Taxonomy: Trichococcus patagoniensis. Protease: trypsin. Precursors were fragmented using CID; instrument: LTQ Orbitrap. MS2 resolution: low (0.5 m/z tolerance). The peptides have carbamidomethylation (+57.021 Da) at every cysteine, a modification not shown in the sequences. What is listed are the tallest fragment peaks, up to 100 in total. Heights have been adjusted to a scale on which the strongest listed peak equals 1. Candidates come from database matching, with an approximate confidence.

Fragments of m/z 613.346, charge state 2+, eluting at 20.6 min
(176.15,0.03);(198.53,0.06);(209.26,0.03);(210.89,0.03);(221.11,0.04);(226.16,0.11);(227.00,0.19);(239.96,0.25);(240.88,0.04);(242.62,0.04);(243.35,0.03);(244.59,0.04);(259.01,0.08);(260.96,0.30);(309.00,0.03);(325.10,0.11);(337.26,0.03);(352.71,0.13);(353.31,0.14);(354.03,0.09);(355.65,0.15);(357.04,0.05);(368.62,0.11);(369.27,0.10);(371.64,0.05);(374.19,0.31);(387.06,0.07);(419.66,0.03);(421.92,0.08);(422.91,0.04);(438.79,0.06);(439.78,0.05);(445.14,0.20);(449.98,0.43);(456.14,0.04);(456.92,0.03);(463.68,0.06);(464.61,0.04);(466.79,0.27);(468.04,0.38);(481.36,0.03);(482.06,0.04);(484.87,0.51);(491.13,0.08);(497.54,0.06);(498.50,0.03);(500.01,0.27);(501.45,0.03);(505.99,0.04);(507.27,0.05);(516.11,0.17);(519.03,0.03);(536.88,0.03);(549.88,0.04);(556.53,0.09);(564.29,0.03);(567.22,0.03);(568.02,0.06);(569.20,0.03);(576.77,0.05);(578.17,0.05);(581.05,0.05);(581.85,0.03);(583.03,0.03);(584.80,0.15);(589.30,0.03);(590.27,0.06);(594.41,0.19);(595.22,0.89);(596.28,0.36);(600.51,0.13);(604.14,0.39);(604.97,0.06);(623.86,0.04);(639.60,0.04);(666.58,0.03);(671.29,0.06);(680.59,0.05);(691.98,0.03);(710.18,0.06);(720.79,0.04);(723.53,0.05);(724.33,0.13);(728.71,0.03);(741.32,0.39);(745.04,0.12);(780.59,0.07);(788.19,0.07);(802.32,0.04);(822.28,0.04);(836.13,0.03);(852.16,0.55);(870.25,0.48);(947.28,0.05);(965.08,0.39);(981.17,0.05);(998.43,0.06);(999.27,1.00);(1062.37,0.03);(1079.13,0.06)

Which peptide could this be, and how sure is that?
LLEEQPAALNK
ID confidence: very strong, 98%

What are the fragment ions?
{"227.00": "b2", "259.01": "y5++", "260.96": "y2", "357.04": "y3-NH3", "374.19": "y3", "445.14": "y4", "484.87": "b4", "500.01": "y9++", "516.11": "y5", "556.53": "y10++", "604.14": "precursor-H2O++", "710.18": "b6", "724.33": "y7-NH3", "741.32": "y7", "852.16": "b8", "870.25": "y8", "947.28": "b9-H2O", "999.27": "y9", "1062.37": "b10-NH3"}

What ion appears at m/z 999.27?
The m/z 999.27 peak is y9, meaning the last 9 residues (EEQPAALNK), charge 1+.